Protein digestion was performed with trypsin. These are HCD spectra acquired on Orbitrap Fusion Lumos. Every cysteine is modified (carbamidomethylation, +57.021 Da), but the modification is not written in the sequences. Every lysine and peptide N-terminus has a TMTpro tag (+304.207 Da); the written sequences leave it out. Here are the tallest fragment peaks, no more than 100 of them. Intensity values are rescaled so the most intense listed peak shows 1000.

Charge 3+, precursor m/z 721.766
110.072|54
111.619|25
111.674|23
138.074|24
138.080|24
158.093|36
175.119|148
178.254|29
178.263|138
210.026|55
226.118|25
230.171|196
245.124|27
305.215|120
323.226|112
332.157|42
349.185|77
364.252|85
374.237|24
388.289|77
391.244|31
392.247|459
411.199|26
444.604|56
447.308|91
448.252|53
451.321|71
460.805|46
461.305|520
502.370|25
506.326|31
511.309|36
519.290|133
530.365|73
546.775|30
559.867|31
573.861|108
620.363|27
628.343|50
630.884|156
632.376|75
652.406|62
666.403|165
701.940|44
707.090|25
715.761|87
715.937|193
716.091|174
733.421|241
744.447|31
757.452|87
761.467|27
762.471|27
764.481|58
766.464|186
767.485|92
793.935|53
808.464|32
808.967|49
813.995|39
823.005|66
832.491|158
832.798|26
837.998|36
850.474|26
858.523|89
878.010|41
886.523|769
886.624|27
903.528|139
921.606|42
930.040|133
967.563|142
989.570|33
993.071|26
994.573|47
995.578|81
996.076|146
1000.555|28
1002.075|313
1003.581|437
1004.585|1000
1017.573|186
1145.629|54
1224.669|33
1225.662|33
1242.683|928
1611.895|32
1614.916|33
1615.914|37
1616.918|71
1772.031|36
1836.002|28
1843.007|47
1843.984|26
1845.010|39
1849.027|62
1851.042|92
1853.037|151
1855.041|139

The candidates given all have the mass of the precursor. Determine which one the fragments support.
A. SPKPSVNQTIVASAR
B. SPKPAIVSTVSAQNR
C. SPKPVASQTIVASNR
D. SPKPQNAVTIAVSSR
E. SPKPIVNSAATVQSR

Option D.

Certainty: 0.99
Labelled peaks:
y1 175.119
y3 349.185
y4 448.252
y5 519.290
y6 632.376
y7 733.421
y8 832.491
y9 903.528
y10 1017.573
y11 1145.629
y12 1242.683
y13++ 837.998
y14 1772.031
y14++ 886.523
b1 392.247
b3 921.606
b3++ 461.305
b5++ 573.861
b6++ 630.884
b7++ 666.403
b8++ 715.937
b9++ 766.464
b10++ 823.005
b11++ 858.523
y1-NH3 158.093
y2-NH3 245.124
y3-NH3 332.157
y12-H2O 1224.669
y12-NH3 1225.662
y14-NH3++ 878.010
b9-H2O++ 757.452
b10-H2O++ 813.995
a1 364.252
p-H2O+++ 715.761
p-NH3+++ 716.091
internal PQ 226.118
internal PQNA 411.199
internal PK-CO 502.370
internal PK 530.365
cleaved tag 305.215